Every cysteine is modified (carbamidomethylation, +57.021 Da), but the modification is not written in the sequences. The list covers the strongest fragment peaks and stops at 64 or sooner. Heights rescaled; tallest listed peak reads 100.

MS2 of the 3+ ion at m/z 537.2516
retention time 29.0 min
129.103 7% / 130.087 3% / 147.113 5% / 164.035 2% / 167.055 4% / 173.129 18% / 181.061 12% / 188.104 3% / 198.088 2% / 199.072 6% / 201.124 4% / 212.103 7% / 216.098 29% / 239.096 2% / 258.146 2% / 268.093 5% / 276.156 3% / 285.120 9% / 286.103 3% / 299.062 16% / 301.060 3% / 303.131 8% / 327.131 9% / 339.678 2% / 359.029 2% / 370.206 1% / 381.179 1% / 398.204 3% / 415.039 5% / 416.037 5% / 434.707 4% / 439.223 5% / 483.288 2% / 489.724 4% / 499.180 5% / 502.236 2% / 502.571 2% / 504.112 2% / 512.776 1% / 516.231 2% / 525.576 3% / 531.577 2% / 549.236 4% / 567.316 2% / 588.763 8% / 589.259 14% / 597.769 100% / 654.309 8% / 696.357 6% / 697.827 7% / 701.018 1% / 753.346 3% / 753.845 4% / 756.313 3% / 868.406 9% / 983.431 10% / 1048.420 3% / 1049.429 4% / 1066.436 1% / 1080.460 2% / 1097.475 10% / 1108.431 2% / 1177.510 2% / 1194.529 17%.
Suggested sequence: SQSLPNDGDEKYEK (99%)
Mods: none
Molecular formula: C67H104N18O28
Precursor error: +3.9 ppm
Matched intensity: 78%
Bonds covered: 11 of 13
From protein: Programmed cell death protein 2-like (PDCD2L, Q9BRP1)
Position in protein: 227-240
Observed mass: 1608.733 Da
Order not shown by the fragments: S1-Q2, G8-D9
Peak labels: y1 (147.113) | y2 (276.156) | y3 (439.223) | y4 (567.316) | y5 (696.357) | y7 (868.406) | y7 2+ (434.707) | y8 (983.431) | y9 (1097.475) | y10 (1194.529) | y10 2+ (597.769) | y11 2+ (654.309) | y12 2+ (697.827) | b2 (216.098) | b3 (303.131) | y1-H2O (129.103) | y1-NH3 (130.087) | y2-H2O (258.146) | y5-H2O 2+ (339.678) | y9-NH3 (1080.460) | y10-NH3 (1177.510) | y10-H2O 2+ (588.763) | y10-NH3 2+ (589.259) | y13-NH3 2+ (753.346) | b2-H2O (198.088) | b2-NH3 (199.072) | b3-H2O (285.120) | b3-NH3 (286.103) | b4-H2O (398.204) | a2 (188.104) | p-NH3 3+ (531.577) | internal SL-CO (173.129) | internal SL (201.124) | internal PN (212.103) | internal PND (327.131) | internal PNDGD (499.180) | y13-NH3 2+ 13C (753.845)

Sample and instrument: Sample species: Homo sapiens. Fragmentation type: HCD.